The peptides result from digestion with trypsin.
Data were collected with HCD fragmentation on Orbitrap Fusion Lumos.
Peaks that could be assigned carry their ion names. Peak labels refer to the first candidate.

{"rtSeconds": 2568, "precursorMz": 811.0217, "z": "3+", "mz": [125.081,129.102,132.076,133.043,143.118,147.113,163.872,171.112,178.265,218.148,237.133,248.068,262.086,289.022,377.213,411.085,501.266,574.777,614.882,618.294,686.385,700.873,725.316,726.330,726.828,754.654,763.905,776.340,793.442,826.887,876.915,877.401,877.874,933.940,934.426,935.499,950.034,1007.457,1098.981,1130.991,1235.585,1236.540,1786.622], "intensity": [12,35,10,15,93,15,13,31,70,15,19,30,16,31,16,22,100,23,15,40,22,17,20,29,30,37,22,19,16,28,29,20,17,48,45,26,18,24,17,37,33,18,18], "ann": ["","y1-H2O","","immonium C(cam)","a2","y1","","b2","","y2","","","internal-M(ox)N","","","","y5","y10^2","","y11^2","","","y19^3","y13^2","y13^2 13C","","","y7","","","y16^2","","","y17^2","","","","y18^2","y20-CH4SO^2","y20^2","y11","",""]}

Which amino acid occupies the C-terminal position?
K (lysine).

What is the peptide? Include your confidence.
#1 GISC(cam)M(ox)NTTVSESPFKC(cam)DPDAAK	0.99